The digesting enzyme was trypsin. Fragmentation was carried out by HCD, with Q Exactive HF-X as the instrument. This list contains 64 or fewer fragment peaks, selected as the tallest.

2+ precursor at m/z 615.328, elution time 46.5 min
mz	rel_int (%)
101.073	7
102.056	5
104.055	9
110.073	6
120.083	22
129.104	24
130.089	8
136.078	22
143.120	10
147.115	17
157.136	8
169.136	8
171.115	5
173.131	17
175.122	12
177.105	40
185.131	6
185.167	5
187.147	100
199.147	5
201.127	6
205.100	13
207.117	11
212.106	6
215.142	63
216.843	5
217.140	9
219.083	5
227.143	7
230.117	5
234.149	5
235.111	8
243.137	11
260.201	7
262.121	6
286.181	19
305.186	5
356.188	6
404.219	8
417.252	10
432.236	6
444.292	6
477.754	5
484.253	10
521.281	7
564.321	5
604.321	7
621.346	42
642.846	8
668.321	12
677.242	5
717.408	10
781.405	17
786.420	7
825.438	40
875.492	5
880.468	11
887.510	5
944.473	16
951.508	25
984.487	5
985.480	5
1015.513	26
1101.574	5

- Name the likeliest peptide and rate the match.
  TLAYLM[Oxidation]NM[Oxidation]LK, probability 99%

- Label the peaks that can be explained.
  104.055 immonium M, 129.104 y1-H2O, 130.089 y1-NH3, 136.078 immonium Y, 147.115 y1, 187.147 a2, 215.142 b2, 260.201 y2, 286.181 b3, 521.281 y4, 604.321 y5-CH4SO, 668.321 y5, 717.408 y6-CH4SO, 781.405 y6, 880.468 y7-CH4SO, 944.473 y7, 951.508 y8-CH4SO, 1015.513 y8

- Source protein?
  Hypoxanthine phosphoribosyltransferase (hpt, A0A1D2L0M0, Brochothrix thermosphacta), residues 106 to 115.